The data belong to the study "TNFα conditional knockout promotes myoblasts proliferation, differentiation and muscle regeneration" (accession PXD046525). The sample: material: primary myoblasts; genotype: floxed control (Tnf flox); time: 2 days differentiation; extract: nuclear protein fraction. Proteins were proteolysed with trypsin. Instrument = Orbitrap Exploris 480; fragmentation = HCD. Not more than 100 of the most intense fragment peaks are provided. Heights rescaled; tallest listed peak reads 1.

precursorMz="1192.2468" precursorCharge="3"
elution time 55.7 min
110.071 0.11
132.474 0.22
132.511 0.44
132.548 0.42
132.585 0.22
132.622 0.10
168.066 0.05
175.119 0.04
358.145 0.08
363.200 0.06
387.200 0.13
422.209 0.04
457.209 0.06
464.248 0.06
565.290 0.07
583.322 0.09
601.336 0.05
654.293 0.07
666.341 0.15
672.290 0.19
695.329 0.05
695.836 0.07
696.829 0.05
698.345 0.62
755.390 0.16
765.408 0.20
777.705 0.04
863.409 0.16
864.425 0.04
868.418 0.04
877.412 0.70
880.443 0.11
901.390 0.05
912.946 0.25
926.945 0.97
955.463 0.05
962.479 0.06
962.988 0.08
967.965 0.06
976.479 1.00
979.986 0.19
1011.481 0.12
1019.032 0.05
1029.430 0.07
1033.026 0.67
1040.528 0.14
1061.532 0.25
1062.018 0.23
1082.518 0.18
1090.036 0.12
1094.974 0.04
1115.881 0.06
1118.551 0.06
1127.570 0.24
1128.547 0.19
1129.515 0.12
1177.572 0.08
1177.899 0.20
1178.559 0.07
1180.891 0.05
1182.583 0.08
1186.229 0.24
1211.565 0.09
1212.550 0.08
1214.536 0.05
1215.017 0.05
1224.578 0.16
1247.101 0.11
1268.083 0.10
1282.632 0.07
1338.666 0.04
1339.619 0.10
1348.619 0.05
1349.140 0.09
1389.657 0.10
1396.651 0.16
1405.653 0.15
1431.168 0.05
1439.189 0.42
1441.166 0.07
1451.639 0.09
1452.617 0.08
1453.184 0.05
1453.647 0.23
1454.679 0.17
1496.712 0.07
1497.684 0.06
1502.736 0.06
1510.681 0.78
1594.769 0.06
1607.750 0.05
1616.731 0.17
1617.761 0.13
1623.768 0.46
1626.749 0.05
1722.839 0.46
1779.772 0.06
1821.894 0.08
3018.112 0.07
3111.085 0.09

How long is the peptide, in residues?
Number of residues: 34.

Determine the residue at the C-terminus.
R, arginine.

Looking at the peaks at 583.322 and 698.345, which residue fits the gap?
The spacing of 115.023 matches asparagine (N) with deamidation, whose residue mass is 115.027.

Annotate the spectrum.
[(175.119, "y1+"), (363.200, "y3+"), (464.248, "y4+"), (565.290, "y5+"), (666.341, "y6+"), (765.408, "y7+"), (880.443, "y8+"), (1011.481, "y9+"), (1082.518, "y10+"), (1211.565, "y11+"), (1339.619, "y12+"), (1396.651, "y13+"), (1453.647, "y14+"), (1510.681, "y15+"), (1623.768, "y16+"), (1722.839, "y17+"), (1821.894, "y18+"), (979.986, "y19++"), (1224.578, "y23++"), (1268.083, "y24++"), (1439.189, "y28++"), (1496.712, "y29++"), (1594.769, "y31++"), (387.200, "b3+"), (583.322, "b5+"), (698.345, "b6+"), (1040.528, "b10+"), (1127.570, "b11+"), (1338.666, "b13+"), (1616.731, "b15+"), (877.412, "b16++"), (926.945, "b17++"), (976.479, "b18++"), (1033.026, "b19++"), (1061.532, "b20++"), (1090.036, "b21++"), (1118.551, "b22++"), (1182.583, "b23++"), (1247.101, "b24++"), (1282.632, "b25++"), (1405.653, "b27++"), (863.409, "y8-NH3+"), (868.418, "b16-H2O++"), (967.965, "b18-NH3++"), (1186.229, "precursor-H2O+++"), (110.071, "imm(H)")]

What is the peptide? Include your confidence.
TERPVN(+0.98)SAALSPNYDHVVLGGGQEAMDVTTTSTR (99%)